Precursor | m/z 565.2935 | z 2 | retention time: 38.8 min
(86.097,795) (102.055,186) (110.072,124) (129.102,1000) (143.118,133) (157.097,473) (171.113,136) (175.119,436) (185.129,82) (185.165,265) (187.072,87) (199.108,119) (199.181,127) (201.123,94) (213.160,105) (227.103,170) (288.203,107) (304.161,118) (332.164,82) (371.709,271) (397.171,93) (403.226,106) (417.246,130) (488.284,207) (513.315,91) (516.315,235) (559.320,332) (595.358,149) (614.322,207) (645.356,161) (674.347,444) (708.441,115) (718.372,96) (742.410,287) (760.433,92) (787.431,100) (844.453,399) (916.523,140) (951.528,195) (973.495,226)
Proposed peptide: GVEGLDAAIER [almost certain]
Modified residues: none | Formula: C47H80N14O18 | Intensity explained: 61% | Cleavages seen: 9 of 10 | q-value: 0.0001 | Species: Frankia alni | Precursor neutral mass: 1128.572 Da
Marked peaks:
  86.097 immonium L/I
  102.055 immonium E
  129.102 a_2
  143.118 internal GL-28
  157.097 b_2
  171.113 internal GL
  175.119 y_1
  185.129 internal AI
  187.072 internal EG
  304.161 y_2
  417.246 y_3
  488.284 y_4
  559.320 y_5
  674.347 y_6
  787.431 y_7
  844.453 y_8
  973.495 y_9

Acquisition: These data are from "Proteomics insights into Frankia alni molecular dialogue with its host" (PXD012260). The sample was taken from Frankia alni ACN14a. Sample details: strain: ACN14a. The digest was prepared with trypsin. Which instrument? Q Exactive.